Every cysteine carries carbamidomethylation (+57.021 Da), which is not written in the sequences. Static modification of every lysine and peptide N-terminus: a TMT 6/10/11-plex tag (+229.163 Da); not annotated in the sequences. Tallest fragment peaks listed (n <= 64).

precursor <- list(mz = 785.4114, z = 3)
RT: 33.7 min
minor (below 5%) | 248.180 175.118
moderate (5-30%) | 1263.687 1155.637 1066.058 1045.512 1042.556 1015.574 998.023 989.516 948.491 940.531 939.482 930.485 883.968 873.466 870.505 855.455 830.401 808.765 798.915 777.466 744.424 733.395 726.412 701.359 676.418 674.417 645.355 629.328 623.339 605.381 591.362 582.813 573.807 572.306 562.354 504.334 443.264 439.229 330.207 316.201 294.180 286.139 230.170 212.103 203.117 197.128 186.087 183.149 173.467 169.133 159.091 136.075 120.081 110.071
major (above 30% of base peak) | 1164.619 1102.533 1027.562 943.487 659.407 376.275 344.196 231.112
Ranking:
#1 QWTVEGN[Deamidated]GPLVLEYVTYR 0.99
Modified residues: deamidation on N7; Calculated monoisotopic mass: 2353.2157 Da; Share of listed intensity explained: 25%; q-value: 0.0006
Annotation:
imm. Y: 136.08
imm. W: 159.09
y1: 175.12
whole tag: 230.17
internal VEG: 286.14
y3: 439.23
b3: 645.36
y5: 701.36
b4-H2O: 726.41
b4: 744.42
y6: 830.40
b5: 873.47
b6: 930.49
y7: 943.49
y8: 1042.56
b7: 1045.51
b8: 1102.53
y9: 1155.64

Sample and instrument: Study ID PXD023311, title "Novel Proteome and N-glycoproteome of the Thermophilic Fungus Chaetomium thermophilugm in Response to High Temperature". In terms of species, the sample is from Thermochaetoides thermophila. Digestion: trypsin. Spectra from Q Exactive Plus, fragmentation method HCD.